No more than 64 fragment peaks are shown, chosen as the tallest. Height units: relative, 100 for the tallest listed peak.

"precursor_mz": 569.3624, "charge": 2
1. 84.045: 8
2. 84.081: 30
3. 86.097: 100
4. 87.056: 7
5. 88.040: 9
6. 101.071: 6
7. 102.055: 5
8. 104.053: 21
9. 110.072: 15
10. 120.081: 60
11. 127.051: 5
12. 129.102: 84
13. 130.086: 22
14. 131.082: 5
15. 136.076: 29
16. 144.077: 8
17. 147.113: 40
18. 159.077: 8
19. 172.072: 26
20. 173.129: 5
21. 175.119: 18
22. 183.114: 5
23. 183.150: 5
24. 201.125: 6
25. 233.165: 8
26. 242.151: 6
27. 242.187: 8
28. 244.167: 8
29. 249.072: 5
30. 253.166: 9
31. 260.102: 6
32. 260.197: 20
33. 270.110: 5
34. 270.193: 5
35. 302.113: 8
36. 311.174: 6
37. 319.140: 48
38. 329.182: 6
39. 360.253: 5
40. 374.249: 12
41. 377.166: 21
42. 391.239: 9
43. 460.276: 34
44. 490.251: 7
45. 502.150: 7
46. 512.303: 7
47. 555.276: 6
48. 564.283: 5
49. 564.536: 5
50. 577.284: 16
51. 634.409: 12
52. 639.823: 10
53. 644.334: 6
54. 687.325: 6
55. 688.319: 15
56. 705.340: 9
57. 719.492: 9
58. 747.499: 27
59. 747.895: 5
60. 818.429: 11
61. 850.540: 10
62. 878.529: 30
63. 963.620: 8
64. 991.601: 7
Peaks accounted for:
* 84.081 = Imm-K-NH3
* 86.097 = Imm-L/I
* 104.053 = Imm-M
* 129.102 = y1-H2O
* 130.086 = y1-NH3
* 147.113 = y1
* 242.187 = y2-H2O
* 253.166 = b2-NH3
* 260.197 = y2
* 270.193 = b2
* 374.249 = b7++
* 391.239 = y3
* 634.409 = b6
* 719.492 = a7
* 747.499 = b7
* 850.540 = a8
* 878.529 = b8
* 963.620 = a9
* 991.601 = b9
Plausible peptides:
#1 IRLPPGIMIK - high, 99%
Chemical formula: C53H96N14O11S; Theoretical neutral mass: 1136.7104 Da; Precursor error: -0.1 ppm; Matched intensity: 47%; Bonds covered: 5 of 9; Protein: HECT domain E3 ubiquitin protein ligase 4 (Hectd4, E9Q2E4); Neutral mass: 1136.710 Da; Order not shown by the fragments: I1-R2, L3-G6

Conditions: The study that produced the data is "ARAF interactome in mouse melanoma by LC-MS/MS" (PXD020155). Organism of origin: Mus musculus. Recorded for this sample: strain: NRAS-mutated mouse melanoma cells; material: cultured melanoma cells; medium: HAM F-12 with 10% fetal bovine serum; extract: anti-ARAF immunoprecipitation, on-bead tryptic digest. Enzymatic digestion was performed using trypsin. Acquired on Q Exactive HF-X with HCD.